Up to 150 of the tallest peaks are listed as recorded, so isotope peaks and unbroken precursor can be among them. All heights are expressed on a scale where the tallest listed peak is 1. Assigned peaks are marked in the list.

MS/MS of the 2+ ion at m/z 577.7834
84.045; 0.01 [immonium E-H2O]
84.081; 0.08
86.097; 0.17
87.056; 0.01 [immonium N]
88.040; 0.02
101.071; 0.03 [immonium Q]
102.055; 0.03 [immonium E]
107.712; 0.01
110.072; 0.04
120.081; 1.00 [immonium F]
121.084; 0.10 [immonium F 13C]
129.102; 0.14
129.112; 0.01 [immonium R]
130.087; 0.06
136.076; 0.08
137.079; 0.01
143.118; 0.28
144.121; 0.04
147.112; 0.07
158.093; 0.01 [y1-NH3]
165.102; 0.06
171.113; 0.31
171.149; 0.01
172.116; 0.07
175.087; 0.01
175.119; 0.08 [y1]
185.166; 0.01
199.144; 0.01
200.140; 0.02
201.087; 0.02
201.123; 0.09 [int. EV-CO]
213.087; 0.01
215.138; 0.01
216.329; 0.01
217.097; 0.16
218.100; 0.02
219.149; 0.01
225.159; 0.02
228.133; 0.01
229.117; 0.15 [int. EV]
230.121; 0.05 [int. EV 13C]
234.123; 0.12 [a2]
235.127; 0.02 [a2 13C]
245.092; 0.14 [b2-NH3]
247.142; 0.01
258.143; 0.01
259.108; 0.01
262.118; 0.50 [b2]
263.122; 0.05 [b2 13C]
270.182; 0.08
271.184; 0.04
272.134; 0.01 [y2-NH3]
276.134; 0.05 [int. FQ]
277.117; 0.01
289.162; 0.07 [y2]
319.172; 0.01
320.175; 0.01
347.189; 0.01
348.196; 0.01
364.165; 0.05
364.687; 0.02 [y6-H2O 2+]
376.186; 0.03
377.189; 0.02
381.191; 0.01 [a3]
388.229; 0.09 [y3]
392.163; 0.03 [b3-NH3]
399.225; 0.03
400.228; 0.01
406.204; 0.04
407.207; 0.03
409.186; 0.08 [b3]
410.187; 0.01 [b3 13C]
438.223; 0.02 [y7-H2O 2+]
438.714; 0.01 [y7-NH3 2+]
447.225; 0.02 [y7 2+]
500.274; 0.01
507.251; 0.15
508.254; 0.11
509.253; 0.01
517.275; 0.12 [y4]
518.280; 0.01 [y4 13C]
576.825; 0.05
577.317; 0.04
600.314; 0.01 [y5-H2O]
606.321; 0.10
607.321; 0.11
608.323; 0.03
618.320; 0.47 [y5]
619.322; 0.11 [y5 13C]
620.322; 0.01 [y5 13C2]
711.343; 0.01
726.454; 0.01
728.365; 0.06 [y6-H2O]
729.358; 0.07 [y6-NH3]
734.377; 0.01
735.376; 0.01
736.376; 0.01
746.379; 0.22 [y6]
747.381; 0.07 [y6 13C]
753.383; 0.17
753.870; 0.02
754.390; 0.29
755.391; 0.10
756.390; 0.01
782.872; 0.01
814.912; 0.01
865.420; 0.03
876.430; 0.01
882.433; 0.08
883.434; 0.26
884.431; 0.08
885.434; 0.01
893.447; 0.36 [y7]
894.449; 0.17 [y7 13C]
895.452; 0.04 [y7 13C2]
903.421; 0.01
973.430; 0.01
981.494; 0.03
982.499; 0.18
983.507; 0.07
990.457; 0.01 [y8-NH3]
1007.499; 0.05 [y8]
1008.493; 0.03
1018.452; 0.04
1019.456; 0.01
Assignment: FNFQTEVNR (firm)
Modifications: none | Monoisotopic mass: 1153.5516 Da | Precursor mass error: +0.5 ppm | Intensity explained: 51% | Source protein: Heat shock protein 83 (100114164, A0A7M7G1R4) | Organism: Nasonia vitripennis | Neutral mass: 1153.552 Da | Order not shown by the fragments: none

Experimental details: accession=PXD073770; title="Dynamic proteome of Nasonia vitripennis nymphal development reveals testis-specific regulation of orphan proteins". Sampled organism(s): Nasonia vitripennis. The digest was prepared with trypsin. Instrument for these spectra: Q Exactive HF.